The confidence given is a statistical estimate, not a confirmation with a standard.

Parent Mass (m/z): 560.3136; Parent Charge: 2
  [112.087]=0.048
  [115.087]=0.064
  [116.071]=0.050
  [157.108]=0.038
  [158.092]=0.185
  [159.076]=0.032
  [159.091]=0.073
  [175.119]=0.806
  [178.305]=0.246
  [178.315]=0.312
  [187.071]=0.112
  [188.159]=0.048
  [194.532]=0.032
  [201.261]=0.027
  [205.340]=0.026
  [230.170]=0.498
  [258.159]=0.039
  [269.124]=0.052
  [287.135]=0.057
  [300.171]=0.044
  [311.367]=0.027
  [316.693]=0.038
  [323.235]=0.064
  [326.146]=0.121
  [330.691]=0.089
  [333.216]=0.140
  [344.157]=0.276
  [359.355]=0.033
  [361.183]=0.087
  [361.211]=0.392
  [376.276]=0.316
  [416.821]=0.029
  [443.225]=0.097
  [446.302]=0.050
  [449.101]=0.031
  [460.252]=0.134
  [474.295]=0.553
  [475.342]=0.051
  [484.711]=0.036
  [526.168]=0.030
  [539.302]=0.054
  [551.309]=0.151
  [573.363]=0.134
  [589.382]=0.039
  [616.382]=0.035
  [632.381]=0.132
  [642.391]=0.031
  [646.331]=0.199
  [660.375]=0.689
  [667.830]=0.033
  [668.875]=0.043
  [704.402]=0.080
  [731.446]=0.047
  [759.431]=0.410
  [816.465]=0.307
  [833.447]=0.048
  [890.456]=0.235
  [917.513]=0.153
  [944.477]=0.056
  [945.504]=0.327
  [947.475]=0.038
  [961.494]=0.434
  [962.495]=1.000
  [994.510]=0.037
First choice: [+229.1629]-MIWVGER [70%] or [+229.1629]-MLWVGER [30%]
Leucine and isoleucine cannot be told apart here.
Neutral mass: 1118.613 Da
Fragment matches (top candidate): 112.09 Imm-R-NH3 | 157.11 y1-H2O+ | 158.09 y1-NH3+ | 159.08 internal GE-CO | 159.09 Imm-W | 175.12 y1+ | 187.07 internal GE | 230.17 tag ion | 287.14 y2-NH3+ | 300.17 internal IW | 333.22 a1+ | 344.16 y3-NH3+ | 361.18 y3+ | 361.21 b1+ | 443.23 y4-NH3+ | 446.30 a2+ | 460.25 y4+ | 474.30 b2+ | 551.31 parent-H2O++ | 632.38 a3+ | 646.33 y5+ | 660.38 b3+ | 816.47 b5+ | 917.51 a6+ | 945.50 b6+

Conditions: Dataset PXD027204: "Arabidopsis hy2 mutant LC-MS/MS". The specimen is from Arabidopsis thaliana. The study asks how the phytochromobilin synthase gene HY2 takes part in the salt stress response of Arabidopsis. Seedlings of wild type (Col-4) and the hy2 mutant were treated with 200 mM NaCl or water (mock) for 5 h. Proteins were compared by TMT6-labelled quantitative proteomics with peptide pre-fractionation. Recorded for this sample: strain: Col-4; material: seedlings; genotype: wild type; medium: half-strength Murashige and Skoog, 1% sucrose, agar; fraction: 5. Digestion was done with trypsin. Tandem mass spectra were obtained on Orbitrap Fusion Lumos by means of HCD fragmentation.